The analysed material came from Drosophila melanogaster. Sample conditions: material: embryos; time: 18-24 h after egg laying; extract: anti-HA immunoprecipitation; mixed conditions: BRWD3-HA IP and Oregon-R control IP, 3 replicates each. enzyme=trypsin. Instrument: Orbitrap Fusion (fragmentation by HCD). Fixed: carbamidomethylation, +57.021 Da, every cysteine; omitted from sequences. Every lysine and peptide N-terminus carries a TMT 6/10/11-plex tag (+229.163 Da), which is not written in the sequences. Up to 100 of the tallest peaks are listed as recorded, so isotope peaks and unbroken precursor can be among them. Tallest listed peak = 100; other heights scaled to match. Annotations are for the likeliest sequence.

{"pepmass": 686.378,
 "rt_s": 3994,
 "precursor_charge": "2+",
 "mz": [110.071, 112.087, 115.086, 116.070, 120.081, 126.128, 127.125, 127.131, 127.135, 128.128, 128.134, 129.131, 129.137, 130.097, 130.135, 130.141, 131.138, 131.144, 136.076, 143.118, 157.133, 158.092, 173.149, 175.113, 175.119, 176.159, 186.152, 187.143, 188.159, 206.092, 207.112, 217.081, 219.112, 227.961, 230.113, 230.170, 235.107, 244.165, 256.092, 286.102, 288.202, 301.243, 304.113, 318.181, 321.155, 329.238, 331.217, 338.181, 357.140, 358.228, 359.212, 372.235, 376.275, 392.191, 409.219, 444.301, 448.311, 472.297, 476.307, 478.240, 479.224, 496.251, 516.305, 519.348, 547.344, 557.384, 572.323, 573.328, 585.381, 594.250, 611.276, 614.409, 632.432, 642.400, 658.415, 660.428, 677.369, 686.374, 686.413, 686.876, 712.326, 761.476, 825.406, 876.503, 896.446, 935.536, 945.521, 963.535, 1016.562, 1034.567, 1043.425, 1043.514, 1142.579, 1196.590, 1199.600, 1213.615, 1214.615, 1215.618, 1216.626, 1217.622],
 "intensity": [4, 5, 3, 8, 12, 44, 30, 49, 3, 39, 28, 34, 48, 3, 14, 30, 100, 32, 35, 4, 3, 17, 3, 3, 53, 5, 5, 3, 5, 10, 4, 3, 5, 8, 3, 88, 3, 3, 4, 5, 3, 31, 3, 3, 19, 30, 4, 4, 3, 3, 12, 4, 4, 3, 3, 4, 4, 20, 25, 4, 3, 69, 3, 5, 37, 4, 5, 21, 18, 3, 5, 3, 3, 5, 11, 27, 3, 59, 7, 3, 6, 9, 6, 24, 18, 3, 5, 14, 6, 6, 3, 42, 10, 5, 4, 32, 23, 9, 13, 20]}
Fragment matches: 175.119 y1; 338.181 y2; 409.219 y3; 496.251 y4; 611.276 y5; 712.326 y6; 825.406 y7; 896.446 y8; 1043.514 y9; 329.238 b1; 476.307 b2; 547.344 b3; 660.428 b4; 761.476 b5; 876.503 b6; 963.535 b7; 1034.567 b8; 158.092 y1-NH3; 321.155 y2-NH3; 392.191 y3-NH3; 478.240 y4-H2O; 479.224 y4-NH3; 594.250 y5-NH3; 945.521 b7-H2O; 1016.562 b8-H2O; 301.243 a1; 448.311 a2; 519.348 a3; 632.432 a4; 935.536 a7; 677.369 p-H2O++; 686.374 p++; 207.112 internal AY-CO; 217.081 internal TD; 219.112 internal FA; 235.107 internal AY; 286.102 internal TDS-H2O; 304.113 internal TDS; 112.087 immonium R-NH3; 120.081 immonium F; 136.076 immonium Y; 230.170 whole tag; 126.128 tag reporter; 127.125 tag reporter; 127.131 tag reporter; 127.135 tag reporter; 128.128 tag reporter; 128.134 tag reporter; 129.131 tag reporter; 129.137 tag reporter; 130.135 tag reporter; 130.141 tag reporter; 131.138 tag reporter; 131.144 tag reporter; 686.876 p++ 13C
Best match: VFAITDSAYR
Match probability: 99%
Mods: only the fixed ones | Calculated mass: 1370.7397 Da | Matched intensity: 78% | Bonds covered: 9 of 9 | Observed mass: 1370.741 Da | Residues the ladder does not order: none